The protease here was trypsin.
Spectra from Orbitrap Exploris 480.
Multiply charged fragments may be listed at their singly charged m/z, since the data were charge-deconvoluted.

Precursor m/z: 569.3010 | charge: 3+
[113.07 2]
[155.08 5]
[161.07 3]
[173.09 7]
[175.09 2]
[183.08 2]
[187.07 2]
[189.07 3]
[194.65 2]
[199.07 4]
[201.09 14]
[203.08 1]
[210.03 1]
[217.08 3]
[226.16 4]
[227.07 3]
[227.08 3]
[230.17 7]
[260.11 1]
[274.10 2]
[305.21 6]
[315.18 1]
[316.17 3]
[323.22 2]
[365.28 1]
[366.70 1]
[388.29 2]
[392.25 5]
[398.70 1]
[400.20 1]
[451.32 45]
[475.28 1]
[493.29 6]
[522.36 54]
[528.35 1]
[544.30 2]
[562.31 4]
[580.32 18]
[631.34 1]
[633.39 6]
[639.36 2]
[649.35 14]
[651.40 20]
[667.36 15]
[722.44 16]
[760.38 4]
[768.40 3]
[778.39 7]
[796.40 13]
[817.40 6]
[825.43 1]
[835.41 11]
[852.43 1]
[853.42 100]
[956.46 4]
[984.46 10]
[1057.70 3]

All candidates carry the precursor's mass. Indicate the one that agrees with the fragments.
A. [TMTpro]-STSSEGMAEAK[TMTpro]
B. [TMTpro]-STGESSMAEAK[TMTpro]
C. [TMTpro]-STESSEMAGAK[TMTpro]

A, peptide [TMTpro]-STSSEGMAEAK[TMTpro].

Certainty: 0.99
Assigned peaks: 853.42 b6 | 522.36 y2 | 451.32 y1 | 651.40 y3 | 580.32 b3 | 722.44 y4 | 667.36 b4 | 649.35 b4-H2O | 201.09 AE internal | 796.40 b5 | 835.41 b6-H2O | 984.46 b7 | 173.09 AE-CO internal | 778.39 b5-H2O | 633.39 y3-H2O | 493.29 b2 | 305.21 cleaved tag | 392.25 b1 | 199.07 SE-H2O internal | 562.31 b3-H2O | 956.46 a7 | 226.16 y1^2 | 189.07 GM internal | 217.08 SE internal | 161.07 GM-CO internal | 768.40 a5 | 274.10 SEG internal | 187.07 EG internal | 639.36 a4 | 175.09 MA-CO internal | 183.08 AE-H2O internal | 260.11 GMA internal | 475.28 b2-H2O | 203.08 MA internal | 825.43 a6